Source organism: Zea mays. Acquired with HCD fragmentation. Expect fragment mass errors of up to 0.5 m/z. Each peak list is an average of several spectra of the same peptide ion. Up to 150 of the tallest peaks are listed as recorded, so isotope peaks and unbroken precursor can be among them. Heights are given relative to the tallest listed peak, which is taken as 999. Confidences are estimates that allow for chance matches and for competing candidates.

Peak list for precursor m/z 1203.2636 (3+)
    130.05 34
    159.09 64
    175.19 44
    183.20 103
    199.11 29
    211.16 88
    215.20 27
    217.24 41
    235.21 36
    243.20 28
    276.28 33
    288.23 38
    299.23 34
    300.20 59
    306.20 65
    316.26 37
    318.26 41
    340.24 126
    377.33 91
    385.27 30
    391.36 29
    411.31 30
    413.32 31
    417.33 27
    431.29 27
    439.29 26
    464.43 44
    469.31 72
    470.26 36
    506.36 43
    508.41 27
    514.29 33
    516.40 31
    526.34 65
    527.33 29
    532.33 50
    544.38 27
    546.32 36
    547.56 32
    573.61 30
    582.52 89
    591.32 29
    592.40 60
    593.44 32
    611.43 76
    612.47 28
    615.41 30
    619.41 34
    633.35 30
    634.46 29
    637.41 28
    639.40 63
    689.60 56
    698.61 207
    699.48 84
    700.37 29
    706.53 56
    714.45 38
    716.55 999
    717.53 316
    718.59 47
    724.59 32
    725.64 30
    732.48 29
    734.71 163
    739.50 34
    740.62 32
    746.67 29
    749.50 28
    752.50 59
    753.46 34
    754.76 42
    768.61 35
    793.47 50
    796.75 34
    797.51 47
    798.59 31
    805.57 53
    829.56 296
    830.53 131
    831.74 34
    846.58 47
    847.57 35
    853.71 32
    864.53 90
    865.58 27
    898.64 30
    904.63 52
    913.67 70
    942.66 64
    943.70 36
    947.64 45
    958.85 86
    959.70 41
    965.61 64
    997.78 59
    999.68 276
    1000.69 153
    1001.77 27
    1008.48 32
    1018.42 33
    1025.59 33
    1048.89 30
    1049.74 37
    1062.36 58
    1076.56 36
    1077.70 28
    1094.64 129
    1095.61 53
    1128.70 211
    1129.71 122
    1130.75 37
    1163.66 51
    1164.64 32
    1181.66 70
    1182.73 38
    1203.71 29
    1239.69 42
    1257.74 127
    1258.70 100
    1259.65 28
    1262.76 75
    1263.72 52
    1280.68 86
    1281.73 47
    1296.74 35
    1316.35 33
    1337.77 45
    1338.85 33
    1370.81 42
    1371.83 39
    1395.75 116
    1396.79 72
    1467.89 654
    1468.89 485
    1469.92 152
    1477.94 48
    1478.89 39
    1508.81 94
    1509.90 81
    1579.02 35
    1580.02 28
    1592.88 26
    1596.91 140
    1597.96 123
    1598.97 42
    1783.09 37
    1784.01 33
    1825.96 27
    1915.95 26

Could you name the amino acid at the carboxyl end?
R (arginine).

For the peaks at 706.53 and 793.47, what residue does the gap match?
The gap equals 86.94 and corresponds to serine (S), which has a residue mass of 87.03.

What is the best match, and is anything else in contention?
VGGLHQNSATESVDITDTWEPLEEGLLPLETTR
Probability correct: 0.99

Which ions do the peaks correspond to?
y1 175.19
y2 276.28
y3 377.33
y4 506.36
y5 619.41
y6 716.55
y7 829.56
y9 999.68
y10 1128.70
y11 1257.74
y12 1370.81
y13 1467.89
y13++ 734.71
y14 1596.91
y15 1783.09
b5 464.43
b6 592.40
b7 706.53
b8 793.47
b9 864.53
b10 965.61
b11 1094.64
b12 1181.66
b13 1280.68
b14 1395.75
b14++ 698.61
b16++ 805.57
b18 1825.96
b11-H2O 1076.56
b12-H2O 1163.66
b12-H2O++ 582.52
b15 or y27++ 1508.81
imm. W 159.09
y6 isotope 717.53
y7 isotope 830.53
b9 isotope 865.58
y9 isotope 1000.69
b11-H2O isotope 1077.70
b11 isotope 1095.61
y10 isotope 1129.71
b12 isotope 1182.73
y11 isotope 1258.70
b13 isotope 1281.73
y12 isotope 1371.83
b14 isotope 1396.79
y13 isotope 1468.89
y14 isotope 1597.96
y15 isotope 1784.01

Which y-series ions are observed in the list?
y1, y2, y3, y4, y5, y6, y7, y9, y10, y11, y12, y13, y14 and y15.

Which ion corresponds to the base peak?
Peak m/z 716.55 -> y6: the last 6 residues (PLETTR), charge 1+.